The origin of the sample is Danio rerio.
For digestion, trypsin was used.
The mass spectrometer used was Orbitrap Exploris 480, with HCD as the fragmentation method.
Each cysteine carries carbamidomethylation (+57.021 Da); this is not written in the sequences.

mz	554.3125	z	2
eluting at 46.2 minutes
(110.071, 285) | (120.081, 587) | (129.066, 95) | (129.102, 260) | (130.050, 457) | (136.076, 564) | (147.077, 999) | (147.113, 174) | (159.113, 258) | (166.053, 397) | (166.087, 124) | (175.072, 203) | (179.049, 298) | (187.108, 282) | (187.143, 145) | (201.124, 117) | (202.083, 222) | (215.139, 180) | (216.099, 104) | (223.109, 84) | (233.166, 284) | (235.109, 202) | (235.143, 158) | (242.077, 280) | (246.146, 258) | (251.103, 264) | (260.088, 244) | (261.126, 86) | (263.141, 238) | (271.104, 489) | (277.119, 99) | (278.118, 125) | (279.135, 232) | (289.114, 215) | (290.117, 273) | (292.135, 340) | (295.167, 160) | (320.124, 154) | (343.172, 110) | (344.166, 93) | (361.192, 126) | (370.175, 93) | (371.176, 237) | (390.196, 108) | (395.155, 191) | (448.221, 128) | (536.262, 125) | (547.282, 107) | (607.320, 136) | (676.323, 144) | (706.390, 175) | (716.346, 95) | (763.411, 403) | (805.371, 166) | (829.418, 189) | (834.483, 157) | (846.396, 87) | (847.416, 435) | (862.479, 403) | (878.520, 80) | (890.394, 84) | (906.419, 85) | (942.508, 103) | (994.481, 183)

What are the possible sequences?
LLHDQVGVVQ (prob. 99%)

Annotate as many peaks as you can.
y1 (147.077); y2 (246.146); b5 (607.320); b6 (706.390); b7 (763.411); b8 (862.479); y1-H2O (129.066); y1-NH3 (130.050); a8 (834.483); imm(H) (110.071)